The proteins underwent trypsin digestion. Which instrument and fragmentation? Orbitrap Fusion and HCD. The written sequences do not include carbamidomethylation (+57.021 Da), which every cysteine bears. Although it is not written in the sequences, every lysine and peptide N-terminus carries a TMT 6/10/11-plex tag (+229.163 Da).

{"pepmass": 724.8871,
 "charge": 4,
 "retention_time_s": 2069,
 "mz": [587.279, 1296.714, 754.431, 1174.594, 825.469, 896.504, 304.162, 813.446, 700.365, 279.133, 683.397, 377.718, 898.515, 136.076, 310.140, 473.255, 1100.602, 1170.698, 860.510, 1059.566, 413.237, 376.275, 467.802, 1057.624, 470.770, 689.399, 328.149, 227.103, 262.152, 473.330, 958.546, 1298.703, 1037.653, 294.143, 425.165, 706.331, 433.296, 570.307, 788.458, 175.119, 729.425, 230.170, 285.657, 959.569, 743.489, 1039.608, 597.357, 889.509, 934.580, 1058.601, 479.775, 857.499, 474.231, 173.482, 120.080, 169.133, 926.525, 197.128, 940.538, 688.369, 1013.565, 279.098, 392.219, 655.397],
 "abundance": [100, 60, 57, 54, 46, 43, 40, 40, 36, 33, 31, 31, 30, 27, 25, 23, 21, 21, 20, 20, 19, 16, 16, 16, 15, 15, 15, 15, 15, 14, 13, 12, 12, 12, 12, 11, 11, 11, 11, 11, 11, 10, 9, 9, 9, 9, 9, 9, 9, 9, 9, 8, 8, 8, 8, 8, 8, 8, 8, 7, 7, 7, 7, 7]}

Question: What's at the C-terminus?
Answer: R (arginine).

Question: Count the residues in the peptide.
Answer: Number of residues: 25.

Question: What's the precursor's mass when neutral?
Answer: Multiplying (m/z − 1.00728) by 4 gives a neutral mass of 2895.519 Da.

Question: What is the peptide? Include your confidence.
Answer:
1) NEPLAAAYDPETVPVSSLLLPADER | 99%

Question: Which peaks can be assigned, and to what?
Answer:
136.076  Y immonium
169.133  int VP-CO
175.119  y1
197.128  int VP
227.103  int EP
230.170  whole tag
279.098  int YD
294.143  y5²⁺
304.162  y2
310.140  int PET-H2O
328.149  int PET
473.255  b2
570.307  b3
587.279  y5
597.357  int PVSSLL
655.397  a4
683.397  b4
689.399  y13-H2O²⁺
700.365  y6
754.431  b5
813.446  y7
825.469  b6
896.504  b7
926.525  y8
1013.565  y9
1059.566  b8
1100.602  y10
1174.594  b9
1296.714  y12

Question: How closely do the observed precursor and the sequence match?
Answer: With a calculated m/z of 724.8840, the error comes to +4.3 ppm.

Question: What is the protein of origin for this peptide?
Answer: Uncharacterized protein (CHLRE_07g351050v5, A0A2K3DLC5), residues 449 to 473.

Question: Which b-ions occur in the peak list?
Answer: b2, b3, b4, b5, b6, b7, b8 and b9.